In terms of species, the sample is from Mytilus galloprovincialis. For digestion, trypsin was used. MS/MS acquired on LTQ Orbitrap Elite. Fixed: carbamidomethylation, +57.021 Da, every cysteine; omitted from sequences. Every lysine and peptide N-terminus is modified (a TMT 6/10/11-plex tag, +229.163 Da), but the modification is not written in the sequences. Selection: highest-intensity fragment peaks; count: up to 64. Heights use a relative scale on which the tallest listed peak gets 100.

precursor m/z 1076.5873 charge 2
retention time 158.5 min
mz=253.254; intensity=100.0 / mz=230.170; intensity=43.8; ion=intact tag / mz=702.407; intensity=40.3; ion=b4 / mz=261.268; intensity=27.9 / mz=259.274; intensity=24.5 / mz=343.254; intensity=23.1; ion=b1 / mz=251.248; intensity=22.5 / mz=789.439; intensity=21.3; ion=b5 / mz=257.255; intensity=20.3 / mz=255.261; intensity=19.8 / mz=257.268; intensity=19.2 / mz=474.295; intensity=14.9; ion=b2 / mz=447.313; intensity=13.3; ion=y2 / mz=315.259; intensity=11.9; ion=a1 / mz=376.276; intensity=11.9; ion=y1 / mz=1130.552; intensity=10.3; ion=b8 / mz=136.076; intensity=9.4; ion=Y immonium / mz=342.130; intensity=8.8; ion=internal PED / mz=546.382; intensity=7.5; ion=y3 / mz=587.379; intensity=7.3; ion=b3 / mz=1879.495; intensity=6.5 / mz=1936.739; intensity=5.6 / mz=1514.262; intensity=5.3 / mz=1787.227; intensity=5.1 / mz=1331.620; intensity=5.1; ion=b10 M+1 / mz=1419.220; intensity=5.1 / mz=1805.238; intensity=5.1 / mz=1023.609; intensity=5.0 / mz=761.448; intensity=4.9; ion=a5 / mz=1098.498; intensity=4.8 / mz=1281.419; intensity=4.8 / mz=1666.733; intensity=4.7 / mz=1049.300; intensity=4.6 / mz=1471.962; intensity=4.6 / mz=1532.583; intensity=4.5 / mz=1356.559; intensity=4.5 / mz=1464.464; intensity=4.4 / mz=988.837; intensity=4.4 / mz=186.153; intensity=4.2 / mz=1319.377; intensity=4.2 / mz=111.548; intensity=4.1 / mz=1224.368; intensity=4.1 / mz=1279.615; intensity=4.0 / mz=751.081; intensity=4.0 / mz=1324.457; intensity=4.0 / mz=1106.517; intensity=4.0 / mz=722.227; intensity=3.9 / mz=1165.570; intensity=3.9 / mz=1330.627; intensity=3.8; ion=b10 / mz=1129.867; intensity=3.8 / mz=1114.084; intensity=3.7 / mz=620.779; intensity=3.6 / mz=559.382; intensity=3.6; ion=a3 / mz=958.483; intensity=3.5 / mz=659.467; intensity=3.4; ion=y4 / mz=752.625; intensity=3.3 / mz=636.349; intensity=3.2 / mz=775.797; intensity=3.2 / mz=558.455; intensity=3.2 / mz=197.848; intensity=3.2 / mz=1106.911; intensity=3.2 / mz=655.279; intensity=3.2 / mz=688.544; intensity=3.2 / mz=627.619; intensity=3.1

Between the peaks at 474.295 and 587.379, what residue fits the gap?
The spacing comes out at 113.084. That corresponds to leucine or isoleucine (L/I), residue mass 113.084.

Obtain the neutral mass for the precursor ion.
Using (m/z − 1.00728) × 2, the mass is 2151.160 Da.

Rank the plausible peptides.
LMLDSPEDAEYIVAK (prob. 0.99)

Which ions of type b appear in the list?
b1, b2, b3, b4, b5, b8 and b10.

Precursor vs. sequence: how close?
The calculated m/z equals 1076.5842; accordingly, the error equals +2.9 ppm.

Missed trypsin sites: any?
There are none.

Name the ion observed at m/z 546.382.
Identity of m/z 546.382: y3 - the last 3 residues (VAK), charge 1+.